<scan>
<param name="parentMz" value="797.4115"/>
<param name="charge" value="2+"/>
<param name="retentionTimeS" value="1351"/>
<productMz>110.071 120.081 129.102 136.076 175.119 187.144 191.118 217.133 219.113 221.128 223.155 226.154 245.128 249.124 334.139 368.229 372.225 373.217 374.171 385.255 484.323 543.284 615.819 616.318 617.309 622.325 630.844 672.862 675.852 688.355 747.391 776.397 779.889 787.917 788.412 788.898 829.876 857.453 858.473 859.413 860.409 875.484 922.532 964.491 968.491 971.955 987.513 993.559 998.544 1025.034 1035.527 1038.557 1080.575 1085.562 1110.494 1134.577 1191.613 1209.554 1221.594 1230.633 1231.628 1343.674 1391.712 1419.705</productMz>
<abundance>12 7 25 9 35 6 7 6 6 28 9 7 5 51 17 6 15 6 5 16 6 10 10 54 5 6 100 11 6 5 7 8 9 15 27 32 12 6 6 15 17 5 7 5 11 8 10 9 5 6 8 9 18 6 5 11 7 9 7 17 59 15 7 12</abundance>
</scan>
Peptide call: AFDYSANNARVPLR
Match confidence: 90%
PTMs: none | Precursor mass error: +1.6 ppm | Explained intensity: 36% | Stretches of unproven order: A1-F2, Y4-R10, P12-L13
Peak identities:
| m/z | ion |
|---|---|
| 120.081 | Imm-F |
| 136.076 | Imm-Y |
| 175.119 | y1 |
| 191.118 | a2 |
| 219.113 | b2 |
| 334.139 | b3 |
| 368.229 | y3-NH3 |
| 385.255 | y3 |
| 484.323 | y4 |
| 622.325 | y11-NH3++ |
| 630.844 | y11++ |
| 688.355 | y12++ |
| 788.412 | prec-H2O++ |
| 788.898 | prec-NH3++ |
| 993.559 | y9-NH3 |
| 1110.494 | b10 |
| 1209.554 | b11 |
| 1391.712 | a13 |
| 1419.705 | b13 |

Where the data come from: Species sampled: Akkermansia muciniphila ATCC BAA-835. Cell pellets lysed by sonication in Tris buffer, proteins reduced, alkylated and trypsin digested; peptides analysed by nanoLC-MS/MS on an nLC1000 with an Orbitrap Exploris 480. Sample conditions: strain: MucT (ATCC BAA-835); material: cells; medium: basal medium; treatment: vehicle control; time: 21 h. Cleavage enzyme: trypsin. The mass spectrometer used was Orbitrap Exploris 480, with HCD as the fragmentation method.